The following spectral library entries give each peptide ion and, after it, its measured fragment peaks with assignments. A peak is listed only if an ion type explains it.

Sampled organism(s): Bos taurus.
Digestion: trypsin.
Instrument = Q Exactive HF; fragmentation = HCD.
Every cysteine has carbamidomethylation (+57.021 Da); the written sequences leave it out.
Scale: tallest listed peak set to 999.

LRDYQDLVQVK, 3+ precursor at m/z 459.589
<peaks>
(147.113 725) (y1)
(246.181 350) (y2)
(253.164 183) (b2-NH3)
(338.676 163) (b5^2)
(356.230 278) (y3-H2O)
(357.213 274) (y3-NH3)
(374.238 369) (y3)
(385.218 221) (b3)
(473.309 999) (y4)
(548.281 478) (b4)
(586.389 305) (y5)
(676.350 239) (b5)
(701.424 520) (y6)
(774.342 393) (b6-NH3)
(791.361 795) (b6)
</peaks>
How sure: 0.99